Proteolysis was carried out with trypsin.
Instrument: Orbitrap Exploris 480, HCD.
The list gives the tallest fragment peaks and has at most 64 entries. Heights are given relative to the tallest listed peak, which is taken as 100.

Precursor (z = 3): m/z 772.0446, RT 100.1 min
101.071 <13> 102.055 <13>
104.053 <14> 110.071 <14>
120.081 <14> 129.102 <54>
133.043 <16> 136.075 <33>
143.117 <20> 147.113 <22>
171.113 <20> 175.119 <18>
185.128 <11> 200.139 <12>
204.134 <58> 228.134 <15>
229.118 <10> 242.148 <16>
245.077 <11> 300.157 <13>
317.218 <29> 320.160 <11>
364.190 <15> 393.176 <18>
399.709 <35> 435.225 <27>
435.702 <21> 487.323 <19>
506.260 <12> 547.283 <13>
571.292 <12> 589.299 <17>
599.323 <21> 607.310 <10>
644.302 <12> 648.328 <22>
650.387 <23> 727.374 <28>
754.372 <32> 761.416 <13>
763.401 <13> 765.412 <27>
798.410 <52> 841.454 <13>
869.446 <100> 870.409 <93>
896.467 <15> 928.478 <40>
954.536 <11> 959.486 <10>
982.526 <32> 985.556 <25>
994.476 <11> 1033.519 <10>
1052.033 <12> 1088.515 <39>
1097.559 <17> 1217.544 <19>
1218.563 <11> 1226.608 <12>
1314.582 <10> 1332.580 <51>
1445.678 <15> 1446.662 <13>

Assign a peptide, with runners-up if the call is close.
EREALQAAIDEC[Carbamidomethyl]YDYGLLGK
Match confidence: 90%

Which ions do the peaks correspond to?
101.071,imm Q
102.055,a1
129.102,y1-H2O
133.043,imm C(cam)
136.075,imm Y
143.117,internal-GL-CO
147.113,y1
171.113,internal-GL
185.128,internal-AL
204.134,y2
229.118,internal-ID
242.148,internal-LQ
245.077,internal-DE
300.157,internal-AID
317.218,y3
364.190,b6++
399.709,b7++
435.225,b8++
487.323,y5
650.387,y6
727.374,b6
765.412,y7
798.410,b7
841.454,a8
869.446,b8
928.478,y8
954.536,a9
982.526,b9
1088.515,y9
1097.559,b10
1217.544,y10
1226.608,b11
1332.580,y11

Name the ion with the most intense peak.
Ion b8 is the peak at m/z 869.446: the first 8 residues (EREALQAA), charge 1+.

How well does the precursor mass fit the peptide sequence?
The m/z calculates to 772.0388, so the error is +7.5 ppm.

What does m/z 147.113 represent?
m/z 147.113 is assigned as y1, that is, the last residue (K), charge 1+.

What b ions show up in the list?
b6, b7, b8, b9, b10 and b11.